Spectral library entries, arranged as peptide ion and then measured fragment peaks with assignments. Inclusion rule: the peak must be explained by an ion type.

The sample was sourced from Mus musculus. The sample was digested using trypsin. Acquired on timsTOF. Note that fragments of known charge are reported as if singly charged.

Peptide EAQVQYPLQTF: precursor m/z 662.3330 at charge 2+
101.071 (rel. 25) "immonium Q"
102.055 (rel. 9) "a1"
120.081 (rel. 100) "immonium F"
136.076 (rel. 96) "immonium Y"
166.086 (rel. 19) "y1"
173.092 (rel. 4) "a2"
183.076 (rel. 5) "b2-H2O"
183.149 (rel. 9) "internal-PL-CO"
200.103 (rel. 5) "internal-AQ"
200.139 (rel. 4) "internal-QV-CO"
211.144 (rel. 7) "internal-PL"
228.134 (rel. 7) "internal-QV"
242.150 (rel. 6) "internal-LQ"
249.123 (rel. 6) "y2-H2O"
267.134 (rel. 10) "y2"
311.137 (rel. 43) "b3-H2O"
329.145 (rel. 10) "b3"
339.202 (rel. 12) "internal-PLQ"
377.181 (rel. 5) "y3-H2O"
410.205 (rel. 4) "b4-H2O"
428.212 (rel. 4) "b4"
440.250 (rel. 3) "internal-PLQT"
502.267 (rel. 4) "internal-QYPL"
605.329 (rel. 8) "y5"
Est. probability: 99%